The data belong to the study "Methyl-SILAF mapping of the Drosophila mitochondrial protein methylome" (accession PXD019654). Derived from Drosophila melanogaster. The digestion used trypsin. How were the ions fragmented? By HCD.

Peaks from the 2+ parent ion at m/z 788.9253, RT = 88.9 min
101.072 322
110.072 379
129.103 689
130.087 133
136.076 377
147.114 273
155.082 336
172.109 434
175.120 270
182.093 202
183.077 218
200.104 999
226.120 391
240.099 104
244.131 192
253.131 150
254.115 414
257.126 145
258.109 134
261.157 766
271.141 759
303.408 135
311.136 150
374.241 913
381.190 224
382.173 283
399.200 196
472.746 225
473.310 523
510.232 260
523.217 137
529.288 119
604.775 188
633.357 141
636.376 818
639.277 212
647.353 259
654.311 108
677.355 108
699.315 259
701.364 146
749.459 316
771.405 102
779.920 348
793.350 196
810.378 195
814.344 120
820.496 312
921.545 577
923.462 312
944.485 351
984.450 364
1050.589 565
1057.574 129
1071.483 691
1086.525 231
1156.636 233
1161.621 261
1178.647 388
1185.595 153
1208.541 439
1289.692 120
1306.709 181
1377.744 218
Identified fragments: 147.114 -> y1, 261.157 -> y2, 374.241 -> y3, 473.310 -> y4, 636.376 -> y5, 749.459 -> y6, 820.496 -> y7, 921.545 -> y8, 1050.589 -> y9, 1178.647 -> y10, 1306.709 -> y11, 1377.744 -> y12, 200.104 -> b2, 271.141 -> b3, 399.200 -> b4, 129.103 -> y1-H2O, 130.087 -> y1-NH3, 244.131 -> y2-NH3, 1161.621 -> y10-NH3, 182.093 -> b2-H2O, 183.077 -> b2-NH3, 253.131 -> b3-H2O, 254.115 -> b3-NH3, 381.190 -> b4-H2O, 382.173 -> b4-NH3, 510.232 -> b5-NH3, 639.277 -> b6-NH3, 810.378 -> b8-H2O, 923.462 -> b9-H2O, 1086.525 -> b10-H2O, 1185.595 -> b11-H2O, 101.072 -> a1, 172.109 -> a2, 779.920 -> parent-H2O^2+, 240.099 -> QE-H2O internal, 257.126 -> QQ internal, 258.109 -> QE internal, 136.076 -> Imm-Y
Candidates:
1. QAAQQETAIYVLNK: 99%
Modifications: none; Monoisotopic mass: 1575.8257 Da; Backbone bonds with an ion: 12 of 13; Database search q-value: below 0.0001; Precursor neutral mass: 1575.836 Da